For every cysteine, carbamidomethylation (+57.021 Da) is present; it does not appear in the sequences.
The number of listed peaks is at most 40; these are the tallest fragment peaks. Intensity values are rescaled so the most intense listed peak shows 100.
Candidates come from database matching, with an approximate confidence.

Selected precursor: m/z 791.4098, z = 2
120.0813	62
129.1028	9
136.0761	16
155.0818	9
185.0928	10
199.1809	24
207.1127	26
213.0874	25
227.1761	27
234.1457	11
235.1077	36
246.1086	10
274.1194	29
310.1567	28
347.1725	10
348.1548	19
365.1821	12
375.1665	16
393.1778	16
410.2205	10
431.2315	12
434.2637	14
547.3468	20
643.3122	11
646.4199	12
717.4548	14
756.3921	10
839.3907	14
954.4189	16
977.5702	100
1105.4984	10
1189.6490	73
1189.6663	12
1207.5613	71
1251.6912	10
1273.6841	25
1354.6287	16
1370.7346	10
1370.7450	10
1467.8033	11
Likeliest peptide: FSGTPDPYAVLSLSK (99%)
Molecular formula: C73H112N16O23 | Calculated mass: 1580.8086 Da | Share of listed intensity explained: 61% | Bonds covered: 8 of 14 | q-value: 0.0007 | Neutral mass: 1580.805 Da | Order not fixed by the main ion series: F1-S2, G3-T4, P5-D6, P7-Y8, S12-L13, S14-K15
Fragment ions: {"y2": 234.1457, "y4": 434.2637, "y5": 547.3468, "y6": 646.4199, "y7": 717.4548, "y9": 977.5702, "y11": 1189.6490, "b2": 235.1077, "b4": 393.1778, "y1-H2O": 129.1028, "b3-H2O": 274.1194, "b4-H2O": 375.1665, "a2": 207.1127, "a4": 365.1821, "internal-PD-CO": 185.0928, "internal-PD": 213.0874, "internal-SGT": 246.1086, "internal-PYAV": 431.2315, "internal-PDPYAV": 643.3122, "immonium F": 120.0813, "immonium Y": 136.0761}

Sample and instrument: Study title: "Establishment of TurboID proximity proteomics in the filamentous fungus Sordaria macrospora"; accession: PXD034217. The specimen is from Sordaria macrospora. The sample: material: mycelium; medium: Sordaria Westergaard's medium with 50 nM biotin and 40 mg/L arginine; time: 4 days growth; treatment: biotin boost 10 µM, 30 min; extract: biotin affinity purification (Strep-Tactin). Proteolysis: trypsin. The instrument used was Q Exactive HF. Charge deconvolution was applied to those fragments whose charge was readable.